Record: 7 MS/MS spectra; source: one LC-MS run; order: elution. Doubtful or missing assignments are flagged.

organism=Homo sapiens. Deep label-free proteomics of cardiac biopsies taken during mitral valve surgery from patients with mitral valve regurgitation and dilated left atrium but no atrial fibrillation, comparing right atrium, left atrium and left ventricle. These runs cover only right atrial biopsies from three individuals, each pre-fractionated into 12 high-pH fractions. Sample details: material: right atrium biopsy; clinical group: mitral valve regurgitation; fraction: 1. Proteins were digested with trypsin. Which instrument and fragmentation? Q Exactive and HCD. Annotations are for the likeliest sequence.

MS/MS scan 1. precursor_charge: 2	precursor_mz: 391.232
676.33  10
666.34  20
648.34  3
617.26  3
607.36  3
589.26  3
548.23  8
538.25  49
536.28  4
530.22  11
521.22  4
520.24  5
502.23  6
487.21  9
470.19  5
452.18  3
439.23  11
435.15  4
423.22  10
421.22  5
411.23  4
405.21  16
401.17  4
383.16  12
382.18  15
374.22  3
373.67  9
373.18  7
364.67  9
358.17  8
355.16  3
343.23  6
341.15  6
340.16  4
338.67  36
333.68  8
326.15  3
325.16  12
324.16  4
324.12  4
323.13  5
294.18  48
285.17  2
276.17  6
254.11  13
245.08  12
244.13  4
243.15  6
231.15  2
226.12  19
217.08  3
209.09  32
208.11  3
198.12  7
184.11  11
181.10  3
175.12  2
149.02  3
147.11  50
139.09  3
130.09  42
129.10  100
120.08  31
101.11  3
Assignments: no assignments
Likeliest peptide: no peptide assigned

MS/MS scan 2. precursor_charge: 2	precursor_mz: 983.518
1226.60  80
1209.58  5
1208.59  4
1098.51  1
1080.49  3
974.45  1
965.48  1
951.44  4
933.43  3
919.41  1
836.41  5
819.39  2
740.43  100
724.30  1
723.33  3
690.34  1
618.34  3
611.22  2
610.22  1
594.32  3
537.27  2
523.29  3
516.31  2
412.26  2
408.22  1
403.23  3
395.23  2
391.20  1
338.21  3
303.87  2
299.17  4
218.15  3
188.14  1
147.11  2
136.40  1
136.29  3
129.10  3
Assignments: no assignments
Likeliest peptide: no peptide assigned

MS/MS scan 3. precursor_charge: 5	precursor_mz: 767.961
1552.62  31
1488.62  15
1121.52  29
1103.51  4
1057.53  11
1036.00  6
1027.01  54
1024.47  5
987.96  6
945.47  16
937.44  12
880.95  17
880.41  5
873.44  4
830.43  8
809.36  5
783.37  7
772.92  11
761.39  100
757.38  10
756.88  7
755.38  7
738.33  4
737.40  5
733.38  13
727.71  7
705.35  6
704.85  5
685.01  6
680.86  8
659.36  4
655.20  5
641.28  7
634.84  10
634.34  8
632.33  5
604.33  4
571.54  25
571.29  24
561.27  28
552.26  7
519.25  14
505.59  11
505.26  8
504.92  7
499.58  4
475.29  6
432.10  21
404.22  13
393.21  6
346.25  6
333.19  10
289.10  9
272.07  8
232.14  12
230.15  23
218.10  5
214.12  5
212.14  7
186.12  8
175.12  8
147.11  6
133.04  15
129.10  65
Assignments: no assignments
Likeliest peptide: unidentified

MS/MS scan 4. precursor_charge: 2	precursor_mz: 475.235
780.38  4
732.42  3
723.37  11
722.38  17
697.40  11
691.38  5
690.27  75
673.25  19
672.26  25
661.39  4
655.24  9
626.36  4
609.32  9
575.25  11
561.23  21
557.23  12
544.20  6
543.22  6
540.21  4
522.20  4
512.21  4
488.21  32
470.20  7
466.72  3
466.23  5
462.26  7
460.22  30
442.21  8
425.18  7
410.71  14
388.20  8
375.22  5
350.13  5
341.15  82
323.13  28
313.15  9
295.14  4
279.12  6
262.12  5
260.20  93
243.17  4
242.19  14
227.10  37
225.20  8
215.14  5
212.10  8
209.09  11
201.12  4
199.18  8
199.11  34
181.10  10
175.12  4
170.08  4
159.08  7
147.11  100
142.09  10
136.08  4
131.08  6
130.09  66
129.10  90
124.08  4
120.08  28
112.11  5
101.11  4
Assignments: no assignments
Likeliest peptide: no confident match

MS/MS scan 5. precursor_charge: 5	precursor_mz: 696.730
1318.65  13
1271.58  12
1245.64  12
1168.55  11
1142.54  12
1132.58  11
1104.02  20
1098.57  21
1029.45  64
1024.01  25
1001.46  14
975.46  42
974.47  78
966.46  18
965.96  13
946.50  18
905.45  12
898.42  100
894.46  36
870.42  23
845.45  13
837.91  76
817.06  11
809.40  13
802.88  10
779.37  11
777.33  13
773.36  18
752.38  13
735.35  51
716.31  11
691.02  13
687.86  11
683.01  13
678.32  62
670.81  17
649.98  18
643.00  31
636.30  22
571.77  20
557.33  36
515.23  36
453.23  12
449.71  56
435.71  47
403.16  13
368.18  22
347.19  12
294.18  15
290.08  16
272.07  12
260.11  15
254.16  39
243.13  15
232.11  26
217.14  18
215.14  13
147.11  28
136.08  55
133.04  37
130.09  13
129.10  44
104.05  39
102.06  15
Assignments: no assignments
Likeliest peptide: no reliable match

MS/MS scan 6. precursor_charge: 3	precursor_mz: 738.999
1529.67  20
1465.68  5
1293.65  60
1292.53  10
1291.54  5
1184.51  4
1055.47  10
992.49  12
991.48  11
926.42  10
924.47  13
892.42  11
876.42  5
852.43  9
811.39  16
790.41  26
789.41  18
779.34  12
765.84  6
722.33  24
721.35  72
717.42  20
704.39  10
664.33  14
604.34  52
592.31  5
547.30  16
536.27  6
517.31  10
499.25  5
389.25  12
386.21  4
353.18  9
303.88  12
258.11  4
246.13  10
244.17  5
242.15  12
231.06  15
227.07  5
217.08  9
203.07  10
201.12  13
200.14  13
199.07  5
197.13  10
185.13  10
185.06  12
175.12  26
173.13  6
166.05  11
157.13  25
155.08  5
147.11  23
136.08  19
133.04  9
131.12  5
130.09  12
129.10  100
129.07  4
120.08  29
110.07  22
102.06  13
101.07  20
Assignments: y1 +K at 147.11 | y4 +EM[Oxidation]I at 536.27 | y5 +Q at 664.33 | y6 +F at 811.39 | y7 +D at 926.42 | y8 +E at 1055.47 | y9 +E at 1184.51 | y12 +PFT at 1529.67 | b2 +DD at 231.06 | y1-H2O at 129.10 | y1-NH3 at 130.09 | y12-CH4SO at 1465.68 | a2 at 203.07 | imm. Q at 101.07 | imm. E at 102.06 | imm. F at 120.08
Likeliest peptide: DDQGAAKPFTEEDFQEM[Oxidation]IK - near certain
Calculated mass: 2213.9787 Da

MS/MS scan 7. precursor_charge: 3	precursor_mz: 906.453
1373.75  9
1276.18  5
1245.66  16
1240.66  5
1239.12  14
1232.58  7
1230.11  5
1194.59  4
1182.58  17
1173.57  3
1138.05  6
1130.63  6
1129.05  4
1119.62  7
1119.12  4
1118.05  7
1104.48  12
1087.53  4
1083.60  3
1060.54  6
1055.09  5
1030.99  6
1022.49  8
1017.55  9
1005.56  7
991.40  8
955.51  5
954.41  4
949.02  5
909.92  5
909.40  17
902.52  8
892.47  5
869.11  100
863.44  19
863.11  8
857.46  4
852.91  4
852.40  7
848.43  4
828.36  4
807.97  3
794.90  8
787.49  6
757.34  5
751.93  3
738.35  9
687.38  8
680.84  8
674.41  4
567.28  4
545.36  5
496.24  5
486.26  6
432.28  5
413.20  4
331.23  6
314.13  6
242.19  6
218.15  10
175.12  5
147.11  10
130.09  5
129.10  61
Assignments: no assignments
Likeliest peptide: not identified